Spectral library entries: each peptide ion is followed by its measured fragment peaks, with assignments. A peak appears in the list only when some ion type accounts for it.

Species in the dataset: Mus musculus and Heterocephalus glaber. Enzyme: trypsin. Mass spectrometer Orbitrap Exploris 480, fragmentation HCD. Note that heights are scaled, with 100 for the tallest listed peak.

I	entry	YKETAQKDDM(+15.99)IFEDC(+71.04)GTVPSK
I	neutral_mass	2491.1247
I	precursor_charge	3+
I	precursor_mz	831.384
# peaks
331.198 100% [y3]
129.102 75% [y1-H2O]
1006.453 23% [y9]
292.167 21% [b2]
1153.524 21% [y10]
877.408 18% [y8]
762.387 17% [y7]
421.209 13% [b3]
1101.493 13% [y19 2+ M+1]
234.145 12% [y2]
136.076 12% [Y immonium]
430.266 9% [y4]
1100.999 9% [y19 2+]
613.776 8% [b10 2+]
588.331 8% [y6]
120.081 8% [F immonium]
313.189 7% [y3-H2O]
275.140 7% [b2-NH3]
147.113 7% [y1]
721.352 6% [b6]
1036.474 6% [y18 2+]
1004.466 6% [y18-CH4SO 2+]
1091.989 5% [y19-H2O 2+]
988.437 5% [y9-H2O]
661.805 4% [b11-NH3 2+]
Posterior probability: 90%

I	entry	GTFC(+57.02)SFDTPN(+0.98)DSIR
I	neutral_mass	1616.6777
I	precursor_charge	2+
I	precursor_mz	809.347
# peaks
702.341 100% [y6]
1152.521 76% [y10]
120.081 76% [F immonium]
490.260 61% [y4]
605.289 50% [y5]
803.391 50% [y7]
1065.490 45% [y9]
918.420 43% [y8]
375.236 38% [y3]
288.135 32% [b3-H2O]
1312.545 26% [y11]
1134.494 25% [y10-H2O]
175.119 23% [y1]
Posterior probability: 99%

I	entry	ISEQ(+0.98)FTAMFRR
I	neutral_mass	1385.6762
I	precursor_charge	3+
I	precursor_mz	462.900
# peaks
637.305 100% [y10 2+]
593.789 29% [y9 2+]
529.266 22% [y8 2+]
464.745 21% [y7 2+]
217.082 12% [SE internal]
175.119 11% [y1]
173.129 10% [a2]
764.390 9% [y6-NH3]
663.343 9% [y5-NH3]
189.087 8% [SE-CO internal]
911.453 8% [y7-NH3]
346.122 7% [SEQ(+0.98) internal]
628.800 6% [y10-H2O 2+ M+1]
628.300 6% [y10-H2O 2+]
592.301 6% [y4-NH3]
520.260 5% [y8-H2O 2+]
781.417 5% [y6]
584.786 5% [y9-H2O 2+]
391.210 4% [y6 2+]
120.081 4% [F immonium]
201.124 4% [b2]
461.265 4% [y3-NH3]
1040.501 3% [y8-NH3]
259.092 3% [EQ(+0.98) internal]
928.486 2% [y7]
680.369 2% [y5]
340.686 2% [y5 2+]
249.124 2% [FT internal]
112.088 2% [R-NH3 immonium]
Posterior probability: 99%

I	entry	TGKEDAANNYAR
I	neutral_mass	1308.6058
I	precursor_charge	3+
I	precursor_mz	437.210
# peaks
637.307 100% [y5]
175.119 100% [y1]
409.221 99% [y3]
246.156 98% [y2]
523.265 90% [y4]
602.278 87% [b6]
136.076 77% [Y immonium]
620.275 75% [y5-NH3]
531.236 48% [b5]
673.316 36% [b7]
708.341 27% [y6]
Posterior probability: 99%